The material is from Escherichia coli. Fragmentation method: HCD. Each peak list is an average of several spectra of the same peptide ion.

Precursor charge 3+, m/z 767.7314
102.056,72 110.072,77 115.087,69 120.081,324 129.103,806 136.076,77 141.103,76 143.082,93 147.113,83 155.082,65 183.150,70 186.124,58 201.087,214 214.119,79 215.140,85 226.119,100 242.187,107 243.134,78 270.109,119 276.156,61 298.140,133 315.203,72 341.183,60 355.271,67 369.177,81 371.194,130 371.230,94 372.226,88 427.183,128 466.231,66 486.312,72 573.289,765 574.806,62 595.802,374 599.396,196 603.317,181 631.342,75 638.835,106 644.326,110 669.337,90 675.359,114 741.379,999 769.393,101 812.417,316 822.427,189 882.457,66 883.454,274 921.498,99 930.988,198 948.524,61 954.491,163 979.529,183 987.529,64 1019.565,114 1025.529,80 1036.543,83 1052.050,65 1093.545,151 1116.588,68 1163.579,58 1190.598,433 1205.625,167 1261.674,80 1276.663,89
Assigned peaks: 102.056 imm E | 115.087 int AA-28 | 120.081 imm F | 129.103 y1-18 | 143.082 int AA | 147.113 y1 | 201.087 int AE | 214.119 int AAA | 242.187 b2 | 276.156 y2 | 298.140 int PAE | 355.271 b3 | 369.177 int APAE | 371.194 y7^2+ | 427.183 int PAEE | 466.231 int PAPAE | 486.312 b4 | 573.289 y5 | 574.806 b10^2+ | 599.396 b5 | 603.317 b11^2+ | 638.835 b12^2+ | 644.326 y6 | 741.379 y7 | 812.417 y8 | 883.454 y9 | 948.524 b8 | 954.491 y10 | 1019.565 b9 | 1025.529 y11 | 1205.625 b11 | 1276.663 b12
Call: KLIMIFDSAEGAAAAAPAPAEEK
Match probability: 99%
Other candidates: nothing close
Explained intensity: 63%